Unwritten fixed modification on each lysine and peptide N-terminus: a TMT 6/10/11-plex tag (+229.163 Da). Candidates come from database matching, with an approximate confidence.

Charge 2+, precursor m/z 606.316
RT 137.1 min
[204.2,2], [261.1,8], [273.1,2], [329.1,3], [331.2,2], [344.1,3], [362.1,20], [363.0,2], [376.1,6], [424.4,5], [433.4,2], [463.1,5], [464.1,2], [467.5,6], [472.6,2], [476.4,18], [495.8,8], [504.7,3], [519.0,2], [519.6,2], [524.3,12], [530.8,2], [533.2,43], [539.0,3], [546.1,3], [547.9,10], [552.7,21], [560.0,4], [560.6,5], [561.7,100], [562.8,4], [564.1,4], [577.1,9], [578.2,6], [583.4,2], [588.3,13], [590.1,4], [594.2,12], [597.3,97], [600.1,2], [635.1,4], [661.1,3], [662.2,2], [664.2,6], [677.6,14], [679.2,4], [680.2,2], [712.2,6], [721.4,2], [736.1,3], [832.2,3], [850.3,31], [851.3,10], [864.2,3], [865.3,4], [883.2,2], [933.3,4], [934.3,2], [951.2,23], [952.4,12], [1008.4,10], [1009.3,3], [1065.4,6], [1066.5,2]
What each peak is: {"y4": 261.1, "y5 +T": 362.1, "y7 +SW": 635.1, "y8 +T": 736.1, "y9 +F": 883.2, "b1 +V": 329.1, "b3 +FT": 577.1, "b4 +S": 664.2, "b5 +W": 850.3, "b6 +T": 951.2, "b7 +G": 1008.4, "b8 +G": 1065.4, "y5-18": 344.1, "y9-18": 865.3, "b5-18": 832.2, "b6-18": 933.3, "precursor-18(2+)": 597.3, "y5 iso1": 363.0, "b5 iso1": 851.3, "b6-18 iso1": 934.3, "b6 iso1": 952.4, "b7 iso1": 1009.3, "b8 iso1": 1066.5}
Putative peptide: VFTSWTGGGA
Reliability: near certain, 99%
Other candidates: -
Elemental formula: C53[13C]4H83N12[15N]O16 | Calculated mass: 1210.6185 Da | From protein: Protease 1 (P15636) | Taxon: Achromobacter lyticus | Neutral mass: 1210.617 Da | Cleavage: one end was not made by the enzyme

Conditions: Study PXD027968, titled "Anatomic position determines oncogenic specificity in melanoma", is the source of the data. Sample source (organism): Homo sapiens. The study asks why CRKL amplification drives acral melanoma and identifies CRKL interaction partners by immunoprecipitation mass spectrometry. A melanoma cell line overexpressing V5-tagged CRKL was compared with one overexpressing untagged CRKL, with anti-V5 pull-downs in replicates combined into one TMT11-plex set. Recorded for this sample: strain: WM3918; material: melanoma cells; genotype: CRKL overexpression; extract: anti-V5 immunoprecipitation; multiplexed groups: V5-tagged CRKL bait (6 replicates) and untagged CRKL control (5 replicates). For digestion, trypsin was used. Mass spectrometer: Orbitrap Fusion Lumos. Fragmentation method: CID. Fragments were measured at unit resolution, so match them within 0.5 m/z.